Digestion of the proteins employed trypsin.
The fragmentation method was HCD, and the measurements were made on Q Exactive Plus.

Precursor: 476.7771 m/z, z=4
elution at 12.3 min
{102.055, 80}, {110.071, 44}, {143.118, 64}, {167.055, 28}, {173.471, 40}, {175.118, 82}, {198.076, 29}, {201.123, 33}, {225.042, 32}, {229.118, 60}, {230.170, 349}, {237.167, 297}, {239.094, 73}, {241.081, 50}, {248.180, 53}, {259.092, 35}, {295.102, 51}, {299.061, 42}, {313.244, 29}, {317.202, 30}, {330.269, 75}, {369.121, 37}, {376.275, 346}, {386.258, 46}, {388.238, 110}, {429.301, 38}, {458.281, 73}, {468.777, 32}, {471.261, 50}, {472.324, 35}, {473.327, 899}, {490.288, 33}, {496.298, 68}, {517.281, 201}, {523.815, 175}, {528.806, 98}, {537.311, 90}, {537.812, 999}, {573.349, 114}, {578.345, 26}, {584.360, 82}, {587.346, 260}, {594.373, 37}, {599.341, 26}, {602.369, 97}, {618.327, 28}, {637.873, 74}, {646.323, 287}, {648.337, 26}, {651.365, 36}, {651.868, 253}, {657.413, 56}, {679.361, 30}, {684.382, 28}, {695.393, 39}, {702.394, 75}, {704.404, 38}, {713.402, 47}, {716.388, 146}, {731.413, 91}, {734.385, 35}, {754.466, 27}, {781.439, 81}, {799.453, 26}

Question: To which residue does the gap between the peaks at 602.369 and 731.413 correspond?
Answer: The distance between the peaks is 129.044, which fits the residue mass of glutamate (E), 129.043.

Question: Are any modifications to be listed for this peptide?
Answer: Yes, it bears a TMT 6/10/11-plex tag on the N-terminus, a TMT 6/10/11-plex tag on K6 and a TMT 6/10/11-plex tag on K11.

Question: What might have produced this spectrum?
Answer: (tmt)-SAEEAK(tmt)VEEPK(tmt)
Confidence: 0.99

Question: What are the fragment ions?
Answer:
376.275 → y1
473.327 → y2
237.167 → y2 2+
602.369 → y3
731.413 → y4
594.373 → y6 2+
317.202 → b1
388.238 → b2
517.281 → b3
646.323 → b4
537.812 → b6 2+
587.346 → b7 2+
651.868 → b8 2+
716.388 → b9 2+
584.360 → y3-H2O
713.402 → y4-H2O
528.806 → b6-H2O 2+
578.345 → b7-H2O 2+
618.327 → a4
201.123 → VE-CO internal
229.118 → VE internal
241.081 → EE-H2O internal
259.092 → EE internal
429.301 → AK(tmt) internal
657.413 → EAK(tmt)V internal
102.055 → E immonium
230.170 → intact tag

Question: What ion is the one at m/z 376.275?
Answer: The peak at m/z 376.275 comes from y1, that is, the last residue (K), charge 1+.

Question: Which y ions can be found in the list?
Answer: y1, y2, y3, y4 and y6.